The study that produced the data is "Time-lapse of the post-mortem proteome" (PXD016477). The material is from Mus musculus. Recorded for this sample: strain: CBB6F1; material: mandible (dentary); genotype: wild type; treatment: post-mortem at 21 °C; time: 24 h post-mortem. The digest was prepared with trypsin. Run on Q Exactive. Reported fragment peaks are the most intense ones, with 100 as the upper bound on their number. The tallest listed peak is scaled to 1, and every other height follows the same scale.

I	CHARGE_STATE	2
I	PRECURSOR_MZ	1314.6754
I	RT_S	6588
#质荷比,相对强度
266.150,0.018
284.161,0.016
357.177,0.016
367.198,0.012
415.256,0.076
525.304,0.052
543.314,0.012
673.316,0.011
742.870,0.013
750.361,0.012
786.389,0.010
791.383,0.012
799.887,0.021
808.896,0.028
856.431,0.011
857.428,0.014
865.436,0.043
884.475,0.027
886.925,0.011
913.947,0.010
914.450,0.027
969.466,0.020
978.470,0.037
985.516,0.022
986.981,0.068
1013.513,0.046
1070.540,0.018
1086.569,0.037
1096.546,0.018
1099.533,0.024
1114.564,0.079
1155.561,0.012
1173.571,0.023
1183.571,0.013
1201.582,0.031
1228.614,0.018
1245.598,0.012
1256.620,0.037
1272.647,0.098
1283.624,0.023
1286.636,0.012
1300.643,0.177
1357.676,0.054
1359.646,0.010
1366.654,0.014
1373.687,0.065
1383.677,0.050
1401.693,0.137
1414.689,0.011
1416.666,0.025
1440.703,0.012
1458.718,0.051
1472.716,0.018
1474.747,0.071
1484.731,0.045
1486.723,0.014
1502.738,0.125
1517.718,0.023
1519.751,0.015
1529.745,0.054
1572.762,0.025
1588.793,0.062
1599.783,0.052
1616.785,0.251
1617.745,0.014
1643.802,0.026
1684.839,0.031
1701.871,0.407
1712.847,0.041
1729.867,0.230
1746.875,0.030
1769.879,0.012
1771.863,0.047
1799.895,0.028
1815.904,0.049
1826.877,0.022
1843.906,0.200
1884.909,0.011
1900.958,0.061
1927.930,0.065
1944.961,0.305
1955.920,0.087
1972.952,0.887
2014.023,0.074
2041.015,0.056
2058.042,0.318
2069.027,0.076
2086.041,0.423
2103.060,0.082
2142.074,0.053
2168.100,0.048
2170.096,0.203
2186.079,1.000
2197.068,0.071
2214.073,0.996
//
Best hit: VTGWGNLRETWTTNINEIQPSVL (99%)
Elemental formula: C117H182N32O37
Error: +0.7 ppm
Intensity explained: 58%
Protein: Prothrombin (F2, P19221)
Location: 498-520
Species: Mus musculus
Order not shown by the fragments: V1-R8, P20-L23
Labelled peaks: {"int(PSV-H2O)": 266.15, "int(PSV)": 284.16, "int(INE)": 357.18, "y4": 415.26, "y5-H2O": 525.30, "y5": 543.31, "b13-H2O++": 742.87, "b14-H2O++": 799.89, "b14++": 808.90, "b15-H2O++": 856.43, "b15++": 865.44, "b8": 884.48, "b16-NH3++": 913.95, "b17-NH3++": 978.47, "a9": 985.52, "b17++": 986.98, "b9": 1013.51, "a10": 1086.57, "b10-H2O": 1096.55, "b10": 1114.56, "y22-NH3++": 1256.62, "a11": 1272.65, "b11-NH3": 1283.62, "b11": 1300.64, "b12-H2O": 1383.68, "b12": 1401.69, "a13": 1474.75, "b13-H2O": 1484.73, "b13": 1502.74, "a14": 1588.79, "b14": 1616.79, "a15": 1701.87, "b15-NH3": 1712.85, "b15": 1729.87, "a16": 1815.90, "b16-NH3": 1826.88, "b16": 1843.91, "a17": 1944.96, "b17-NH3": 1955.92, "b17": 1972.95, "a18": 2058.04, "b18-NH3": 2069.03, "b18": 2086.04, "y19-NH3": 2168.10, "b19-NH3": 2197.07}